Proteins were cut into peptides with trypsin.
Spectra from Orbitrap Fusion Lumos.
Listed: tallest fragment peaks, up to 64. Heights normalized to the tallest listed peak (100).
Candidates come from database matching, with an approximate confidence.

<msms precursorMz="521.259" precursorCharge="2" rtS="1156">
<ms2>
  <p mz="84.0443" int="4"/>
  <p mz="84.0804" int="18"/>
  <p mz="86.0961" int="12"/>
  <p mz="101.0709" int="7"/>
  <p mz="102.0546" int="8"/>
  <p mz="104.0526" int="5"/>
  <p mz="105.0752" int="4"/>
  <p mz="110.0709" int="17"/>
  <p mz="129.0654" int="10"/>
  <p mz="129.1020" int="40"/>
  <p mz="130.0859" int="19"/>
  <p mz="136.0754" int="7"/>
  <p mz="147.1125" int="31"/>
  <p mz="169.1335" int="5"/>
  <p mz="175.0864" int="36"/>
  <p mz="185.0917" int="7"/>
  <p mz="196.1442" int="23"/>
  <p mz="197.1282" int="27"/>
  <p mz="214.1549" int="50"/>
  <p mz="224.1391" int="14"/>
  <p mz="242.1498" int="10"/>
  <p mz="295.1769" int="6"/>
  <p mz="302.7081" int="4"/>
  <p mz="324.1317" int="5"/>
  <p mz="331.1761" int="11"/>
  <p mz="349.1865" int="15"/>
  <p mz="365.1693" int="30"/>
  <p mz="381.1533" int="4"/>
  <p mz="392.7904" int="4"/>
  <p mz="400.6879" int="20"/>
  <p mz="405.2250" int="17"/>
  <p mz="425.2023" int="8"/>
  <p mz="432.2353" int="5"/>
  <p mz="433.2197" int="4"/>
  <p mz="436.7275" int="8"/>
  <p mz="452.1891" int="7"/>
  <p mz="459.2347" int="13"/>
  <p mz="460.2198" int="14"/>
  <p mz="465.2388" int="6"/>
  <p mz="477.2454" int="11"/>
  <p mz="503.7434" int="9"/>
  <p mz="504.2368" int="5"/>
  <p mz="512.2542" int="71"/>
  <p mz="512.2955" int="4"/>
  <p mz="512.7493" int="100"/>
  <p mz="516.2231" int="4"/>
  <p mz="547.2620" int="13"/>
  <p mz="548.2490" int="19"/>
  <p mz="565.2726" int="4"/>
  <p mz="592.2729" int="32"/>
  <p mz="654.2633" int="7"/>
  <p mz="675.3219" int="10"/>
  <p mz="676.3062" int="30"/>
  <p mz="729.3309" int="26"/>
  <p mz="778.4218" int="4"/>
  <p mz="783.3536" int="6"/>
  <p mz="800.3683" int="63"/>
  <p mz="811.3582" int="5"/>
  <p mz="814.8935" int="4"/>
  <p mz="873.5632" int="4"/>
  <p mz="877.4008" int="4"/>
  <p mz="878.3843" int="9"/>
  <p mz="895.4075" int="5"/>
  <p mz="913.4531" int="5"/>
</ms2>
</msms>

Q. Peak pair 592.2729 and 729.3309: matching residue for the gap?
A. The spacing of 137.0580 matches histidine (H), whose residue mass is 137.0589.

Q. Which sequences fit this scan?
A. QIAHDQW[Oxidation]K
Match confidence: fairly confident

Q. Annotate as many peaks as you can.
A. 84.0443 Imm-Q-NH3, 84.0804 Imm-K-NH3, 86.0961 Imm-L/I, 101.0709 a1, 110.0709 Imm-H, 129.1020 y1-H2O, 130.0859 y1-NH3, 147.1125 y1, 214.1549 a2, 224.1391 b2-H2O, 242.1498 b2, 295.1769 b3-H2O, 324.1317 AHD internal, 331.1761 y2-H2O, 349.1865 y2, 365.1693 y5 2+, 381.1533 HDQ internal, 400.6879 y6 2+, 432.2353 b4-H2O, 433.2197 b4-NH3, 452.1891 AHDQ internal, 459.2347 y3-H2O, 460.2198 y3-NH3, 477.2454 y3, 512.2542 parent-H2O 2+, 512.7493 parent-NH3 2+, 547.2620 b5-H2O, 548.2490 b5-NH3, 565.2726 b5, 592.2729 y4, 675.3219 b6-H2O, 676.3062 b6-NH3, 729.3309 y5, 800.3683 y6, 877.4008 b7-H2O, 878.3843 b7-NH3, 895.4075 b7, 913.4531 y7